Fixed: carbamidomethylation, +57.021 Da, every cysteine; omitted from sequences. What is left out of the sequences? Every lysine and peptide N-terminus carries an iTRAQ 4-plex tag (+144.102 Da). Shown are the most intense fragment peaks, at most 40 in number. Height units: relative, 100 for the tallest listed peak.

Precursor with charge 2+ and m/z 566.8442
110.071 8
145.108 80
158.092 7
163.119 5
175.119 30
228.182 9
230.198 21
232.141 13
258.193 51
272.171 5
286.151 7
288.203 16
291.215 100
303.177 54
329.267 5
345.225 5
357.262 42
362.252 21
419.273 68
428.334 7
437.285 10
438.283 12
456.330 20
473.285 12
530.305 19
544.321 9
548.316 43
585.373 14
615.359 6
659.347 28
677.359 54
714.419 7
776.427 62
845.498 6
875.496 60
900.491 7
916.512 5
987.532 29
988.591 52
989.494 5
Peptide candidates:
* IVVEEGAK	near certain
Modifications: only the fixed ones; Molecular formula: C45[13C]6H89N11[15N]2O15; Theoretical neutral mass: 1131.6743 Da; Error: -0.4 ppm; Matched intensity: 70%; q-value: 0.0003; Protein match: Pyruvate dehydrogenase protein X component, mitochondrial (Pdhx, Q8BKZ9); Position in protein: 113-120; Precursor neutral mass: 1131.674 Da
Annotation: 145.11 [whole tag]; 230.20 [a(1)+]; 258.19 [b(1)+]; 291.22 [y(1)+]; 329.27 [a(2)+]; 345.23 [y(2)-NH3+]; 357.26 [b(2)+]; 362.25 [y(2)+]; 419.27 [y(3)+]; 428.33 [a(3)+]; 456.33 [b(3)+]; 530.31 [y(4)-H2O+]; 548.32 [y(4)+]; 585.37 [b(4)+]; 659.35 [y(5)-H2O+]; 677.36 [y(5)+]; 714.42 [b(5)+]; 776.43 [y(6)+]; 875.50 [y(7)+]

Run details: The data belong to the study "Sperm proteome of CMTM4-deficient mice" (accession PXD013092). Sampled organism(s): Mus musculus. Conditions of this sample: material: sperm; itraq mix: Cmtm4 knockout and wild type. Cleavage enzyme: trypsin. Instrument used: Q Exactive.